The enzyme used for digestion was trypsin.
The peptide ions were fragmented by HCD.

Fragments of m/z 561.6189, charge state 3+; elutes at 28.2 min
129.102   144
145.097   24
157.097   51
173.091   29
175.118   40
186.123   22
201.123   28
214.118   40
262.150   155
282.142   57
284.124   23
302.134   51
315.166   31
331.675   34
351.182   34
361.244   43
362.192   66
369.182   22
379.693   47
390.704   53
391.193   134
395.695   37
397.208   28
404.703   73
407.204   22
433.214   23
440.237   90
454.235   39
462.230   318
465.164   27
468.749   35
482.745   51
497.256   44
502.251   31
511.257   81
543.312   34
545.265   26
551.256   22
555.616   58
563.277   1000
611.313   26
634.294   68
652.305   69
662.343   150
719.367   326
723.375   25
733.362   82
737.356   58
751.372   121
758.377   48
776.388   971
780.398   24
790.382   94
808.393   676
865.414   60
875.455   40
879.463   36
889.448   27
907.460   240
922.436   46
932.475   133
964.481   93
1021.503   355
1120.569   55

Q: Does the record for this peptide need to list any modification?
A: No reportable modification.

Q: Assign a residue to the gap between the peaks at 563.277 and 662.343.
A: The gap comes to 99.066. The residue that fits is valine (V), residue mass 99.068.

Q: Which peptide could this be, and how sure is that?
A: APTHGSTVGVGGVTAESR (0.99)

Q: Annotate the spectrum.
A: 175.118 [y1+], 262.150 [y2+], 391.193 [y3+], 462.230 [y4+], 563.277 [y5+], 282.142 [y5++], 662.343 [y6+], 331.675 [y6++], 719.367 [y7+], 776.388 [y8+], 875.455 [y9+], 932.475 [y10+], 407.204 [b4+], 551.256 [b6+], 652.305 [b7+], 751.372 [b8+], 808.393 [b9+], 404.703 [b9++], 907.460 [b10+], 454.235 [b10++], 964.481 [b11+], 482.745 [b11++], 1021.503 [b12+], 511.257 [b12++], 1120.569 [b13+], 611.313 [b14++], 545.265 [y5-H2O+], 351.182 [y7-H2O++], 758.377 [y8-H2O+], 379.693 [y8-H2O++], 634.294 [b7-H2O+], 733.362 [b8-H2O+], 790.382 [b9-H2O+], 395.695 [b9-H2O++], 889.448 [b10-H2O+], 502.251 [b12-H2O++], 723.375 [a8+], 780.398 [a9+], 879.463 [a10+], 555.616 [parent-H2O+++], 129.102 [internal VG-CO], 145.097 [internal TA-CO], 157.097 [internal VG], 173.091 [internal TA], 201.123 [internal TV], 214.118 [internal GVG], 284.124 [internal TAE-H2O], 302.134 [internal TAE], 315.166 [internal GGVT]

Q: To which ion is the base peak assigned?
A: That peak, m/z 563.277, is y5+: the last 5 residues (TAESR), charge 1+.

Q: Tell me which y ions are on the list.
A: y1, y2, y3, y4, y5, y6, y7, y8, y9 and y10.

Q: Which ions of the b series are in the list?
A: b4, b6, b7, b8, b9, b10, b11, b12, b13 and b14.